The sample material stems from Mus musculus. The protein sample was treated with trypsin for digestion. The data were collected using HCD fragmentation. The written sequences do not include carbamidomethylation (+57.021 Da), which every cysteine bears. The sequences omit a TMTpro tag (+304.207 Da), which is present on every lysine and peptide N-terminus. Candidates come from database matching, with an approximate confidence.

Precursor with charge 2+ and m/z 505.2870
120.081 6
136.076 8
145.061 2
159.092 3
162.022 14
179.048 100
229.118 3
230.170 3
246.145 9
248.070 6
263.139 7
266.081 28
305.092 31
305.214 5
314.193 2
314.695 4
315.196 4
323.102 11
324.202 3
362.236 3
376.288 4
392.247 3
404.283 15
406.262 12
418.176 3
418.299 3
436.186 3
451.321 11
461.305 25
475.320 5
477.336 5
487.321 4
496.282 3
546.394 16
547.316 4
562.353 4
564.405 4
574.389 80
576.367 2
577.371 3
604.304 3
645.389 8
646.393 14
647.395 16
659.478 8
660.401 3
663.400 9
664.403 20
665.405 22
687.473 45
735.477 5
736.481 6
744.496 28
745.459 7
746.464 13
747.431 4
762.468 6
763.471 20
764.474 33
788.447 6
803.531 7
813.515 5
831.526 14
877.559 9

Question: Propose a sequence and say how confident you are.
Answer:
1) VGLIGSC: 99%

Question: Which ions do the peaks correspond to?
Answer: 179.048 -> y1, 574.389 -> b3, 687.473 -> b4, 305.092 -> y3-H2O, 744.496 -> b5, 266.081 -> y2, 461.305 -> b2, 546.394 -> a3, 404.283 -> b1, 831.526 -> b6, 323.102 -> y3, 659.478 -> a4, 803.531 -> a6, 248.070 -> y2-H2O, 813.515 -> b6-H2O, 305.214 -> whole tag, 376.288 -> a1, 418.176 -> y4-H2O, 436.186 -> y4, 496.282 -> precursor-H2O++, 145.061 -> internal GS

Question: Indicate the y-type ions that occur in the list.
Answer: y1, y2, y3 and y4.

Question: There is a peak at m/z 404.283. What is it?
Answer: That's b1 at m/z 404.283, in other words the first residue (V), charge 1+.

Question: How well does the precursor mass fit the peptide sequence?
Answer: Computed m/z 505.2872, giving -0.4 ppm error.